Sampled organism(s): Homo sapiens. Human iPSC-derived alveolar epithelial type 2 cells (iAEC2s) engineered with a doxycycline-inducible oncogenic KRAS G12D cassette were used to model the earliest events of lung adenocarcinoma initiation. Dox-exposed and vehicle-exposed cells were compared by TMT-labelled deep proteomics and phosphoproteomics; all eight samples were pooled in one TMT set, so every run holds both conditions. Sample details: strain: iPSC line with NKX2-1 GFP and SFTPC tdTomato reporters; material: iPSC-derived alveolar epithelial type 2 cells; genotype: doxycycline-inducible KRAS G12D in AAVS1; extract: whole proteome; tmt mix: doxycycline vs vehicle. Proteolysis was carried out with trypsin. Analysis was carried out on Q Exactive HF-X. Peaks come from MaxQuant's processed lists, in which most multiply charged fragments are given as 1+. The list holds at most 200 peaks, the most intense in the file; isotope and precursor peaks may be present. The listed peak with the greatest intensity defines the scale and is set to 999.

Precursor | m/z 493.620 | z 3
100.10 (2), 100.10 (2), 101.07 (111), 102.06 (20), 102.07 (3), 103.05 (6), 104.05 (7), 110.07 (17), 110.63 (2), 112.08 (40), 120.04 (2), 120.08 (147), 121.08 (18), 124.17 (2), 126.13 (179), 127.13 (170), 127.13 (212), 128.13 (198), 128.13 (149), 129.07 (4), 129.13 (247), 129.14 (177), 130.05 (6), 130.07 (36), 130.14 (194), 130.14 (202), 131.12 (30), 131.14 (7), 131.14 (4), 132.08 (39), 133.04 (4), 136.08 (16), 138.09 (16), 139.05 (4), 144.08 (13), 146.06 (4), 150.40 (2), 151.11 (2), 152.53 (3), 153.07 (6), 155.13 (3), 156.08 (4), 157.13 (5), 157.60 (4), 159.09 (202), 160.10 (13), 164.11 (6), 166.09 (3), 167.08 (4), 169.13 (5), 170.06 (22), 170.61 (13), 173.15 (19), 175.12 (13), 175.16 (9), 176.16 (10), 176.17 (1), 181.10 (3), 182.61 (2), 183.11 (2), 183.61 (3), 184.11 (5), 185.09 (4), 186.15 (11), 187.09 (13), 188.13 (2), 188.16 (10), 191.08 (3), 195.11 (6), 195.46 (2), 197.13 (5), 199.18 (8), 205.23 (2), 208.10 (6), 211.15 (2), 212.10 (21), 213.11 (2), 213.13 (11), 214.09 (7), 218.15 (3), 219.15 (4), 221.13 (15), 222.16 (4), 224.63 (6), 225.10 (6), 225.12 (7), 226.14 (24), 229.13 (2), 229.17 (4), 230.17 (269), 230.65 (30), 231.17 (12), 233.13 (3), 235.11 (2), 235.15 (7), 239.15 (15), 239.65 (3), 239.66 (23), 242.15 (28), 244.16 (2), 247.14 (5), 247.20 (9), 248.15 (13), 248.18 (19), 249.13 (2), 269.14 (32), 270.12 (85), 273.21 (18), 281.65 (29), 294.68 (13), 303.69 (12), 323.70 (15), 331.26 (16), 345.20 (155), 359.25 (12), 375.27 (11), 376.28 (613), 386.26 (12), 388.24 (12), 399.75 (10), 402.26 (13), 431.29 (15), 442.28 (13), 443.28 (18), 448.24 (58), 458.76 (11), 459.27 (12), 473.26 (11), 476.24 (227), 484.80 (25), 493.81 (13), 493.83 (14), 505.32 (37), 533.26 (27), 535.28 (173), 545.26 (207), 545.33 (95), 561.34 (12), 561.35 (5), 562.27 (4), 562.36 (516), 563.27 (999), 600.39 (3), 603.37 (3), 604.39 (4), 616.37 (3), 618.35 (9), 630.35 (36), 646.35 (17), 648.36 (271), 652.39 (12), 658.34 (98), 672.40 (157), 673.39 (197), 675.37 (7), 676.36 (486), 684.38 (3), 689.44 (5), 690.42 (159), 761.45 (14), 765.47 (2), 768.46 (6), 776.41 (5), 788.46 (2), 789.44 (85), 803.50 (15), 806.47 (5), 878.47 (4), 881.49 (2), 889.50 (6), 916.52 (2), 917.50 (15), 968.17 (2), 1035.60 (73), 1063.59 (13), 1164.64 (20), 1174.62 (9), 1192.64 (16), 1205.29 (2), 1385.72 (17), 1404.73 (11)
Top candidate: [+229.1629]-DMSIIQWK[+229.1629]
Confidence: 99%
PTMs: a TMT 6/10/11-plex tag on the N-terminus and a TMT 6/10/11-plex tag on K8; Calculated mass: 1477.8369 Da; Matched intensity: 81%; Bonds covered: 7 of 7; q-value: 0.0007; From protein: Echinoderm microtubule-associated protein-like 4 (EML4, Q9HC35); Residues: 856-863; Species: Homo sapiens
Explained peaks: 563.27 is b3 | 376.28 is y1 | 562.36 is y2 | 676.36 is b4 | 648.36 is a4 | 230.17 is intact tag | 129.13 is reporter ion | 476.24 is b2 | 127.13 is reporter ion | 545.26 is b3-H2O | 159.09 is immonium W | 130.14 is reporter ion | 128.13 is reporter ion | 673.39 is y3-NH3 | 130.14 is reporter ion | 126.13 is reporter ion | 129.14 is reporter ion | 535.28 is a3 | 127.13 is reporter ion | 690.42 is y3 | 672.40 is y3-H2O | 345.20 is b1 | 128.13 is reporter ion | 101.07 is immonium Q | 658.34 is b4-H2O | 545.33 is y2-NH3 | 789.44 is b5 | 448.24 is a2 | 242.15 is IQ internal | 917.50 is b6 | 803.50 is y4 | 761.45 is a5 | 160.10 is immonium W M+1 | 402.26 is y4++ | 231.17 is intact tag M+1 | 359.25 is y1-NH3 | 104.05 is immonium M | 131.14 is reporter ion | 889.50 is a6 | 131.14 is reporter ion | 102.07 is immonium Q M+1